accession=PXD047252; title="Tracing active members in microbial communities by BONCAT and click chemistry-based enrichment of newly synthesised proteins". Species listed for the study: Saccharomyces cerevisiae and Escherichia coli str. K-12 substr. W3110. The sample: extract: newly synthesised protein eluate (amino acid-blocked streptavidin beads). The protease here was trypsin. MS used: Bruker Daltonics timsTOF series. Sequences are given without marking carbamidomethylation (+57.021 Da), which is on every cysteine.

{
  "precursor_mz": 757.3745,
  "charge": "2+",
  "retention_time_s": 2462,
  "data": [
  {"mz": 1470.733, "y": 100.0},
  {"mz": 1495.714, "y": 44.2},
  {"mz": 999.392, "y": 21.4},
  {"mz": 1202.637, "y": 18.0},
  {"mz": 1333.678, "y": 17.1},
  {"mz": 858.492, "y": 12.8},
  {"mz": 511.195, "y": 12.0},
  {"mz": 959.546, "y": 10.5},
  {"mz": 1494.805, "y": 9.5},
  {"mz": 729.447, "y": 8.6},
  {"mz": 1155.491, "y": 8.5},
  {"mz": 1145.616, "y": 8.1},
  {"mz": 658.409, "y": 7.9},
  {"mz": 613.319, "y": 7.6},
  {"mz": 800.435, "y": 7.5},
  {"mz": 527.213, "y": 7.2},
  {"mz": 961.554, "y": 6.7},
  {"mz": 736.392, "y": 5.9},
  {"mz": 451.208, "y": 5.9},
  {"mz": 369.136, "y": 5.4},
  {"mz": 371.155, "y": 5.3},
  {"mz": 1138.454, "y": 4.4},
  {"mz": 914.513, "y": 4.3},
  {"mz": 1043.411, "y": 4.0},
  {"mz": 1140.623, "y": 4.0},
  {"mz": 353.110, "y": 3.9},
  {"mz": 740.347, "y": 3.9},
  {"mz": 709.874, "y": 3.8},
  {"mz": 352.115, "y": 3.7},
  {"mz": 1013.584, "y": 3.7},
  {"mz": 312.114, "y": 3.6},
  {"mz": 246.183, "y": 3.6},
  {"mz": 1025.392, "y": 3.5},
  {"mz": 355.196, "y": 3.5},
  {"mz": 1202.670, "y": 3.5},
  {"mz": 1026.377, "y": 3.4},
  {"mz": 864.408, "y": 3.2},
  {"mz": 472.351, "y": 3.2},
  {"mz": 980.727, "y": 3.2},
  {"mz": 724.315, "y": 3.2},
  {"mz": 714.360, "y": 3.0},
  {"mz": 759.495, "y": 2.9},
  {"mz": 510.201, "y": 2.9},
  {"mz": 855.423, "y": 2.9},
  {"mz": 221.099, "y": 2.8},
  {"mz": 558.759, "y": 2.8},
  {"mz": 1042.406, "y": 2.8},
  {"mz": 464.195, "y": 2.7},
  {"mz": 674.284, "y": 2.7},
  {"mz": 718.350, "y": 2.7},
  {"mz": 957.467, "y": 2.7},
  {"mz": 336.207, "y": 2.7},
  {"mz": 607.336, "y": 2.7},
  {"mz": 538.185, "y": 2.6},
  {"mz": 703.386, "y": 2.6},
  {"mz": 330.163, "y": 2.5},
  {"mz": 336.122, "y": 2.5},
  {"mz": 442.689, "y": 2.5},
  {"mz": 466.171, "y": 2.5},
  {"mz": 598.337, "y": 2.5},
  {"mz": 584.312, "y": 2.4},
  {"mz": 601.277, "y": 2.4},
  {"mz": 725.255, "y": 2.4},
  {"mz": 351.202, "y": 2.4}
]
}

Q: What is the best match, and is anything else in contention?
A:
1. (carb)-HMGWTEAADLIVK: 90%

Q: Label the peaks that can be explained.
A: y2 = 246.183, b2 = 312.114, b3 = 369.136, b8++ = 464.195, y4 = 472.351, y6 = 658.409, y7 = 729.447, y8 = 858.492, y9 = 959.546, b9 = 1042.406, y10 = 1145.616, b10 = 1155.491, y11 = 1202.637, y12 = 1333.678

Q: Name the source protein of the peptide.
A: Isocitrate dehydrogenase [NADP] (icd, P08200, Escherichia coli), residues 366 to 378.

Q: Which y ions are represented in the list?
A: y2, y4, y6, y7, y8, y9, y10, y11 and y12.